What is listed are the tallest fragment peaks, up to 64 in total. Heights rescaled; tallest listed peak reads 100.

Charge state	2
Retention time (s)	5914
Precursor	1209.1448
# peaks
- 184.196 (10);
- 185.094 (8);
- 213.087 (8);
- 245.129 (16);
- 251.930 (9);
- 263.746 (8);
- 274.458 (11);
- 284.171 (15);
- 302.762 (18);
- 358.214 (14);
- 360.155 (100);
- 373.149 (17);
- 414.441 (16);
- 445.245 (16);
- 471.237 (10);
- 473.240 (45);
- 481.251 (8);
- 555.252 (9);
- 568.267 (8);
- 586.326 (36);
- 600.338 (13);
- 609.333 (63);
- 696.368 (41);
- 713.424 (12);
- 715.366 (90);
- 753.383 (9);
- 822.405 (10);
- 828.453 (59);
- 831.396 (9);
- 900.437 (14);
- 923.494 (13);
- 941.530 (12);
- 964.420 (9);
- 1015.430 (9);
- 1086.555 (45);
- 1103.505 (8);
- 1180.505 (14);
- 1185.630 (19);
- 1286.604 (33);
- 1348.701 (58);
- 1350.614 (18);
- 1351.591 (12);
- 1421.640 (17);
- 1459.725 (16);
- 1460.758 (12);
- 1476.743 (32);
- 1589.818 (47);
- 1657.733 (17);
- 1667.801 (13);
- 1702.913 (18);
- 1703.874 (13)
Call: DPFILEILQYVYNISPEVHK
Conf.: 99%
Runners-up: nothing close
Formula: C115H173N25O32 | Monoisotopic mass: 2416.2678 Da | Species: Drosophila melanogaster | Precursor neutral mass: 2416.275 Da | Order taken from the database: D1-P2, N13-I14, P16-V18, H19-K20
Annotated peaks:
185.094,a2
213.087,b2
245.129,internal PF
284.171,y2
358.214,internal PFI
360.155,b3
445.245,a4
473.240,b4
586.326,b5
600.338,internal PFILE
609.333,y5
696.368,y6
713.424,internal PFILEI
715.366,b6
828.453,b7
923.494,y8
941.530,b8
1086.555,y9
1185.630,y10
1348.701,y11
1459.725,y12-NH3
1476.743,y12
1589.818,y13
1702.913,y14
1703.874,b14-H2O

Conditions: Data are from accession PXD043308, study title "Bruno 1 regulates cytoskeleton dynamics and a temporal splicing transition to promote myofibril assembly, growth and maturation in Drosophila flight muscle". The analysed material came from Drosophila melanogaster. Sample conditions: material: flight muscle. Proteolysis: trypsin. The spectra come from Q Exactive HF, and fragmentation was by HCD.